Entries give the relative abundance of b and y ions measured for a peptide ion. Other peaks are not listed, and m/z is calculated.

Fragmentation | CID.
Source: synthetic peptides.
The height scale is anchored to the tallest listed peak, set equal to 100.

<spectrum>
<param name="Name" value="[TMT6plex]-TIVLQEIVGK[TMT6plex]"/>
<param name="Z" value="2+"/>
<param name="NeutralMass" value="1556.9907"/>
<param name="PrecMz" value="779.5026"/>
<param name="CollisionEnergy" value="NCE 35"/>
<MZ>433.297 543.370 1015.635 376.276 656.454 1114.703 1026.640 444.302 532.366 645.450 913.556 902.551 1125.708 1227.787 331.218 784.513 1182.729 614.397 557.855 387.750 774.492</MZ>
<int>100.00 96.00 93.99 91.02 85.01 75.00 73.00 71.00 66.02 66.02 66.02 62.01 60.99 54.98 38.99 20.00 20.00 11.00 10.00 4.00 1.00</int>
<assignment>"y2" "b3" "y7" "y1" "b4" "y8" "b7" "b2" "y3" "y4" "b6" "y6" "b8" "y9" "b1" "b5" "b9" "y9++" "y8++" "y5++" "y5"</assignment>
</spectrum>

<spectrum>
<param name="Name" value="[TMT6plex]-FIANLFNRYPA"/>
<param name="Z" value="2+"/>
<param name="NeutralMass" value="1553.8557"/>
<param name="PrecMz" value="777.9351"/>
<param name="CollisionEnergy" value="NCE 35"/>
<MZ>603.353 684.885 733.411 994.510 675.403 589.819 788.487 935.555 561.360 767.383 880.468 1049.598 620.315 1368.763 533.277 506.272 350.171 1205.699 384.195 1065.548</MZ>
<int>100.00 60.99 37.99 27.00 26.00 20.00 20.00 17.00 16.00 10.00 10.00 9.00 8.00 6.00 5.00 4.00 2.00 2.00 1.00 1.00</int>
<assignment>"b8++" "b9++" "b10++" "y8" "b4" "y10++" "b5" "b6" "b3" "y6" "y7" "b7" "y5" "b9" "y9++" "y4" "y3" "b8" "y6++" "y9"</assignment>
</spectrum>

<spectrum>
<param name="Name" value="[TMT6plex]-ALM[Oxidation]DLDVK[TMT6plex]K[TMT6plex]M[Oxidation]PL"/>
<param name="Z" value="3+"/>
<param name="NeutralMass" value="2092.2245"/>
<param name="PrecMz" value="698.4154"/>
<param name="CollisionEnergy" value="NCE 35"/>
<MZ>595.391 676.354 709.446 904.465 840.477</MZ>
<int>100.00 71.44 42.85 42.85 28.56</int>
<assignment>"y6++" "b4" "y8++" "b6" "y10++"</assignment>
</spectrum>

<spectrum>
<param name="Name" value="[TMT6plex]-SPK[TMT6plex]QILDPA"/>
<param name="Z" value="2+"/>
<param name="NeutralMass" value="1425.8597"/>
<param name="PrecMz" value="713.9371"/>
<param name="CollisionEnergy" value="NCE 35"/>
<MZ>620.887 563.373 507.313 669.413 1240.767</MZ>
<int>100.00 5.00 3.00 1.00 1.00</int>
<assignment>"b7++" "b6++" "y7++" "b8++" "b7"</assignment>
</spectrum>

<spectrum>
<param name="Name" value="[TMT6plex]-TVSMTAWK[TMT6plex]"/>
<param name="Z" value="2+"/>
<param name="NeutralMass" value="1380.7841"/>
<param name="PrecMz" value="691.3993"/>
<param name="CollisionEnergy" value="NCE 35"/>
<MZ>952.512 734.440 376.276 562.355 1051.581 517.318 865.480 633.392 820.444 331.218 648.359 430.286 749.406 1006.523 526.294 476.760 433.244</MZ>
<int>100.00 89.99 85.01 79.98 75.98 72.02 68.02 66.02 60.99 56.01 54.00 42.99 39.99 38.99 6.00 2.00 1.00</int>
<assignment>"y6" "y4" "y1" "y2" "y7" "b3" "y5" "y3" "b6" "b1" "b4" "b2" "b5" "b7" "y7++" "y6++" "y5++"</assignment>
</spectrum>

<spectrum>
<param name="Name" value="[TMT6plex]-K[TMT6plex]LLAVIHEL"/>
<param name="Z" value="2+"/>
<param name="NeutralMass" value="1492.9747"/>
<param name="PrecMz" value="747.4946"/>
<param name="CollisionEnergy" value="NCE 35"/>
<MZ>681.947 617.426 548.897 1096.786 983.702 681.393 492.355 398.203 884.633 442.820 700.512 511.287 610.356 813.596 587.428 907.561 794.477</MZ>
<int>100.00 54.00 45.00 41.99 23.00 18.99 18.01 13.00 7.00 6.00 6.00 5.00 4.00 4.00 3.00 2.00 1.00</int>
<assignment>"b8++" "b7++" "b6++" "b6" "b5" "y6" "b5++" "y3" "b4" "b4++" "b2" "y4" "y5" "b3" "b1" "y8" "y7"</assignment>
</spectrum>